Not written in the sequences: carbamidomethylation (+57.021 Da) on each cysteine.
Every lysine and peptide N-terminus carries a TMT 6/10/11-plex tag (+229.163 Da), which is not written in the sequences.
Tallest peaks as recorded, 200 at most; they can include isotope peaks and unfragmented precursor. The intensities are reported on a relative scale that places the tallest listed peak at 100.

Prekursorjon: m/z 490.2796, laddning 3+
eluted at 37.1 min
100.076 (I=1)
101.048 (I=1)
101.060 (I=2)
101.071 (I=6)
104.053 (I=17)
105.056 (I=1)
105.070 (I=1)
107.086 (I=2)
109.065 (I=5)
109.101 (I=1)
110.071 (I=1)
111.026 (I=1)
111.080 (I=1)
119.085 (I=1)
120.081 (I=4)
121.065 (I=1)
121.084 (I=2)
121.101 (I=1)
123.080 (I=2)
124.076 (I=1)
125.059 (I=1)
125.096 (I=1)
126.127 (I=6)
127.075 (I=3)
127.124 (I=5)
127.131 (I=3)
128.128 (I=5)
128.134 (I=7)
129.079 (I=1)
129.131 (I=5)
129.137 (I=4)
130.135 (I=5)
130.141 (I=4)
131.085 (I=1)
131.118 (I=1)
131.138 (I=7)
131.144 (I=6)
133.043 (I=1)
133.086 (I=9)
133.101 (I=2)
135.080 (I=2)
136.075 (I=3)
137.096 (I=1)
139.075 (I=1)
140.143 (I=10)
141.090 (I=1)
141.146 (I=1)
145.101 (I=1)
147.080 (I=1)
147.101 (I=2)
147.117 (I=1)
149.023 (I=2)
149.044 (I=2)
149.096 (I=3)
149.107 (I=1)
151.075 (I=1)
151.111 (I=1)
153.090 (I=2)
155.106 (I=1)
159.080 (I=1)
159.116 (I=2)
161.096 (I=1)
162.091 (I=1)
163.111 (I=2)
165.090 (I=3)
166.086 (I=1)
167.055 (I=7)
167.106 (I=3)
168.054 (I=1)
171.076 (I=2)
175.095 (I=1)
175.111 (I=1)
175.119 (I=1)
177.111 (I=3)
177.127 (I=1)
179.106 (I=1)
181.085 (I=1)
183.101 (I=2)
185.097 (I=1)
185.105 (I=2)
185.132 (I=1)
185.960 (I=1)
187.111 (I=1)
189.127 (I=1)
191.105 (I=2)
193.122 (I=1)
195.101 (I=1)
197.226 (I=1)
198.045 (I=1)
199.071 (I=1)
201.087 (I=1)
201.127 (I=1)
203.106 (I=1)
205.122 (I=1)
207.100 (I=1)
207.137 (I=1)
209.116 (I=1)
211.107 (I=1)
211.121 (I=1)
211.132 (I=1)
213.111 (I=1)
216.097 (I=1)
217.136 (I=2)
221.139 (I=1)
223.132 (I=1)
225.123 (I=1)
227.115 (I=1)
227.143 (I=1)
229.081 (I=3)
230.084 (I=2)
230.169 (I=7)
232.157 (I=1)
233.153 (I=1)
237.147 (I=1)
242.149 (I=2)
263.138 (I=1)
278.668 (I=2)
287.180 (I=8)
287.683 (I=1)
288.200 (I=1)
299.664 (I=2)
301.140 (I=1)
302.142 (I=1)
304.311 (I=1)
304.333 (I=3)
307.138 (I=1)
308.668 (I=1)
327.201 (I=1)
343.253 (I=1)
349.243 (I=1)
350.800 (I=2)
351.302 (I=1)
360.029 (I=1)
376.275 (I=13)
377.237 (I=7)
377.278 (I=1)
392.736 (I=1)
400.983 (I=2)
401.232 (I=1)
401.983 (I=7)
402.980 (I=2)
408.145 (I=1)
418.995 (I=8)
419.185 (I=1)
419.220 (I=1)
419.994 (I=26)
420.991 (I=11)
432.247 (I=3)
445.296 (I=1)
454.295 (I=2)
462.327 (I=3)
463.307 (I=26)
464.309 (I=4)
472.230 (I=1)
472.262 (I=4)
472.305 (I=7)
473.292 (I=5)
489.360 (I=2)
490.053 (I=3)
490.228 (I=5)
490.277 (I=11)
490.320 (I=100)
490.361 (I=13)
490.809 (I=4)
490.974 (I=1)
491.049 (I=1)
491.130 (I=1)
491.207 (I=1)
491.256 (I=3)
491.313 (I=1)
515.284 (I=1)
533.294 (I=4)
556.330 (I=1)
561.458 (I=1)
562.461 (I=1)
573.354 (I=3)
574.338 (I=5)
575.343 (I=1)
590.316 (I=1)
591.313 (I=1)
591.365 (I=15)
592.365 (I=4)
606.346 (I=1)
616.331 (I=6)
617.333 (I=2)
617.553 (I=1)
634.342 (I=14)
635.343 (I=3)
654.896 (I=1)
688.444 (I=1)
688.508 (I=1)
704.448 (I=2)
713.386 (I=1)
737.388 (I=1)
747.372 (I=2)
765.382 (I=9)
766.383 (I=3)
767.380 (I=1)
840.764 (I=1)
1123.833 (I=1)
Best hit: MATTMIQSK, probability 99%
Chemical formula: C57[13C]8H115N13[15N]2O18S2
Share of listed intensity explained: 36%
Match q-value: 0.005
Species: Homo sapiens
Order not fixed by the main ion series: M1-A2
Explained peaks: 101.071 = immonium Q; 104.053 = immonium M; 105.056 = immonium M 13C; 126.127 = tag reporter; 127.124 = tag reporter; 127.131 = tag reporter; 128.128 = tag reporter; 128.134 = tag reporter; 129.131 = tag reporter; 129.137 = tag reporter; 130.135 = tag reporter; 130.141 = tag reporter; 131.138 = tag reporter; 131.144 = tag reporter; 230.169 = intact tag; 232.157 = y2^2; 287.180 = y3-H2O^2; 287.683 = y3-H2O^2 13C; 376.275 = y1; 377.278 = y1 13C; 432.247 = b2; 445.296 = y2-H2O; 463.307 = y2; 464.309 = y2 13C; 490.277 = p^3; 515.284 = b3-H2O; 533.294 = b3; 573.354 = y3-H2O; 574.338 = y3-NH3; 575.343 = y3-NH3 13C; 591.365 = y3; 592.365 = y3 13C; 606.346 = a4; 616.331 = b4-H2O; 617.333 = b4-H2O 13C; 634.342 = b4; 635.343 = b4 13C; 704.448 = y4; 737.388 = a5; 747.372 = b5-H2O; 765.382 = b5; 766.383 = b5 13C; 767.380 = b5 13C2

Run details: Source species: Homo sapiens. The study asked whether plasma protein N-glycosylation sites can serve as biomarkers for early diagnosis of lung adenocarcinoma. Plasma from stage I lung adenocarcinoma patients and healthy controls was TMT-labelled, enriched for N-glycopeptides and analysed by LC-MS/MS. Only a few fraction runs of one multiplexed set are deposited here. Sample conditions: material: blood plasma; extract: HILIC-enriched N-glycopeptides, deglycosylated with PNGase F; mixed groups: stage I lung adenocarcinoma and healthy controls. Protease for the digest: trypsin. Instrument: Q Exactive HF (fragmentation by HCD).